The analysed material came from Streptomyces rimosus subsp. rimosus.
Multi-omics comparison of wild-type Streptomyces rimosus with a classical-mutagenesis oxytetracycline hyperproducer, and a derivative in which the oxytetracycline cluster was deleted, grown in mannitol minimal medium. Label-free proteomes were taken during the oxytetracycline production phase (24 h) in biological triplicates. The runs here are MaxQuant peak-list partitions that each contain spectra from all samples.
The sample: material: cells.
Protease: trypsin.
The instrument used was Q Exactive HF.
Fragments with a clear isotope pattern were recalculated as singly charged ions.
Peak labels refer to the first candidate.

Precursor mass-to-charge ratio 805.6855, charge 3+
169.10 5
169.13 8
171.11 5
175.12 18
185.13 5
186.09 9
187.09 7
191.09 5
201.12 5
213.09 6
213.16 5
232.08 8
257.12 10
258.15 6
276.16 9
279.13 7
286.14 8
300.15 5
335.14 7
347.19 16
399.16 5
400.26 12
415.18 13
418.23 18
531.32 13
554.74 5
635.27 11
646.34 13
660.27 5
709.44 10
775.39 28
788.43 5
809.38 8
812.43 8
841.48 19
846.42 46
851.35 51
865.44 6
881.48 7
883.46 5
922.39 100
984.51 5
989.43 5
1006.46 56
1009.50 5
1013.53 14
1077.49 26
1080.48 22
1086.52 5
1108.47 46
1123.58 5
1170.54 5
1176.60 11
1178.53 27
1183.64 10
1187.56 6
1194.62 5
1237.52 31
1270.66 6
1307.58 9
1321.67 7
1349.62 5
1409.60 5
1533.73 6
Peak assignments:
- 276.16: y2
- 347.19: y3
- 418.23: y4
- 531.32: y5
- 646.34: y6
- 775.39: y7
- 846.42: y8
- 1006.46: y9
- 1077.49: y10
- 1178.53: y11
- 1307.58: y12
- 635.27: b5
- 851.35: b7
- 922.39: b8
- 1108.47: b9
- 554.74: b9(2+)
- 1237.52: b10
- 1409.60: b12
- 258.15: y2-H2O
- 989.43: y9-NH3
- 1080.48: a9
- 185.13: LA internal
- 232.08: AC[Carbamidomethyl] internal
Interpretation: TDRFDTDAWETAC[Carbamidomethyl]AEDLAAEK (99%)
Molecular formula: C101H151N27O40S
Calculated mass: 2414.0332 Da
Intensity explained: 64%
Bond coverage: 14 of 20
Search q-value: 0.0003
From protein: DUF5304 domain-containing protein (SRIMR7_30370, A0ABY3ZAA6)
Residues: 12-32